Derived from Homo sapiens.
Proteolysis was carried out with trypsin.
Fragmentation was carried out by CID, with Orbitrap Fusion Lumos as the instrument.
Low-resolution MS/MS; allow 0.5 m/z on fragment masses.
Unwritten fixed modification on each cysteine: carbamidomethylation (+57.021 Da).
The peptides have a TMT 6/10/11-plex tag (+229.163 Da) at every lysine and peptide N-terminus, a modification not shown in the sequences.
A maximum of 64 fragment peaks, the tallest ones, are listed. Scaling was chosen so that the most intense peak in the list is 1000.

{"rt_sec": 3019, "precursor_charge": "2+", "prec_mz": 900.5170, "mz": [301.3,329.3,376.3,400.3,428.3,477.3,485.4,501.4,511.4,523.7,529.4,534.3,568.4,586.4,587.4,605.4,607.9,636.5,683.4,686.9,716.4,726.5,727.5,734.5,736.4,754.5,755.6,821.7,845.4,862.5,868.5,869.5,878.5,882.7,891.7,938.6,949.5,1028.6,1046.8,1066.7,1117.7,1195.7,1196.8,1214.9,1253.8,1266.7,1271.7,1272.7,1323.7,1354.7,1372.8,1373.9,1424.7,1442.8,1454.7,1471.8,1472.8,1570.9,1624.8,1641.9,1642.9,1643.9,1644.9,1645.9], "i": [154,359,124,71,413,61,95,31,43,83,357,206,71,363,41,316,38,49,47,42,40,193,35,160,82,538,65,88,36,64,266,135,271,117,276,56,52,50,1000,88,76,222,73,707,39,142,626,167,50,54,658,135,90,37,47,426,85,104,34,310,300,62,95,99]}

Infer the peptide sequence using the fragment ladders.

Precursor m/z 900.5170, charge 2+, neutral mass 1799.019 Da.

y series, read from the C-terminus, beginning at water plus a proton (19.018):
y1 376.3: +357.3 = K(+229.16)
y2 477.3: +101.0 = T
y3 534.3: +57.0 = G
y4 605.4: +71.1 = A
y5 734.5: +129.1 = E
y6 862.5: +128.0 = Q
y7 949.5: +87.0 = S
y8 1046.8: +97.3 = P
y9 1117.7: +70.9 = A
y10 1214.9: +97.2 = P
y11 1271.7: +56.8 = G
y12 1372.8: +101.1 = T
y13 1471.8: +99.0 = V
Mass difference, last y ion to MH+: 328.2 = V with the terminal +229.16

b series read N-terminus first; origin at a proton (1.007):
b1 329.3: +328.3 = V with the terminal +229.16
b2 428.3: +99.0 = V
b3 529.4: +101.1 = T
b4 586.4: +57.0 = G
b5 683.4: +97.0 = P
b6 754.5: +71.1 = A
b8 938.6: +184.1 = perhaps A + L/I, or P + S (order unknown)
b9 1066.7: +128.1 = Q
b10 1195.7: +129.0 = E
b11 1266.7: +71.0 = A
b12 1323.7: +57.0 = G
b13 1424.7: +101.0 = T
Between the last b ion and the whole peptide (MH+ - H2O): 357.3 = K(+229.16)

Peptide matched to the spectrum: VVTGPAPSQEAGTK, computed mass 1799.019 Da.

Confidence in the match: almost certain
Ion assignments: [(1046.8, "y8"), (1214.9, "y10"), (1372.8, "y12"), (1271.7, "y11"), (754.5, "b6"), (1471.8, "y13"), (428.3, "b2"), (586.4, "b4"), (329.3, "b1"), (529.4, "b3"), (605.4, "y4"), (891.7, "precursor-18^2+"), (1195.7, "b10"), (534.3, "y3"), (726.5, "a6"), (1272.7, "y11 13C"), (734.5, "y5"), (301.3, "a1"), (1266.7, "b11"), (1373.9, "y12 13C"), (376.3, "y1"), (1424.7, "b13"), (1066.7, "b9"), (1472.8, "y13 13C"), (523.7, "y8^2+"), (736.4, "b6-18 or y13^2+"), (1117.7, "y9"), (400.3, "a2"), (568.4, "b4-18"), (755.6, "b6 13C"), (862.5, "y6"), (477.3, "y2"), (938.6, "b8"), (1354.7, "y12-18"), (949.5, "y7"), (1028.6, "y8-18"), (1323.7, "b12"), (636.5, "y11^2+"), (683.4, "b5"), (1454.7, "y13-17"), (511.4, "b3-18"), (686.9, "y12^2+"), (716.4, "y5-18"), (1253.8, "y11-18"), (607.9, "y10^2+"), (845.4, "y6-17"), (501.4, "a3")]